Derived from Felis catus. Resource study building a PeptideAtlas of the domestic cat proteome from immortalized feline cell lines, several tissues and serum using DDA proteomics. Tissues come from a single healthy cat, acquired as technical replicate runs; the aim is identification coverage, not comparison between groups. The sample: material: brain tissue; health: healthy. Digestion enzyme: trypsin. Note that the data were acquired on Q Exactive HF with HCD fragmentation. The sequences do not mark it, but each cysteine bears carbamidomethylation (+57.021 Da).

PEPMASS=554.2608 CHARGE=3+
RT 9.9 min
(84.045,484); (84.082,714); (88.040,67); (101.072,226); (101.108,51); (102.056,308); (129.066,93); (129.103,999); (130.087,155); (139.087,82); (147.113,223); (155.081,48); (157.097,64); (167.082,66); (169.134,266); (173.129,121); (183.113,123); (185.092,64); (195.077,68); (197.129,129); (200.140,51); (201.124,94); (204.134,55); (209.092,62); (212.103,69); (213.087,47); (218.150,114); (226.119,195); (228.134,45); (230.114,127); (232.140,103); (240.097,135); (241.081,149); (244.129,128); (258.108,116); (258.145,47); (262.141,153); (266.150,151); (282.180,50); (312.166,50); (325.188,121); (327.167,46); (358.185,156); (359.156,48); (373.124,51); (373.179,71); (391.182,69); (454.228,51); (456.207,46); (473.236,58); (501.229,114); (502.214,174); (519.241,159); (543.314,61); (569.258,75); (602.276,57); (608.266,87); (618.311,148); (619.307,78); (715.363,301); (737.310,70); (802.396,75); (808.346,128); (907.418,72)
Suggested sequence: DKTQEQESPVQEDK, probability 0.99
Modifications: none; Theoretical neutral mass: 1659.7588 Da; Error: +1.1 ppm; Intensity explained: 63%; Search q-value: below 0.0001; Protein match: Microtubule associated protein 1A (MAP1A, A0ABI7Z5R3); Residues: 1802-1815; Taxon: Felis catus; Measured neutral mass: 1659.761 Da; Order not fixed by the main ion series: D1-K2, T3-Q4, Q6-E7
Annotation:
E-H2O immonium 84.045
K-NH3 immonium 84.082
a1 88.040
Q immonium 101.072
K immonium 101.108
E immonium 102.056
y1-H2O 129.103
y1-NH3 130.087
y1 147.113
b2-H2O 226.119
b2 244.129
y2 262.141
int. PVQ 325.188
b3-H2O 327.167
y6++ 358.185
int. TQE 359.156
y3 391.182
int. PVQE 454.228
b4-NH3 456.207
b4 473.236
y4-H2O 501.229
y4-NH3 502.214
y4 519.241
int. PVQED 569.258
b5 602.276
y5 618.311
y6 715.363
y7 802.396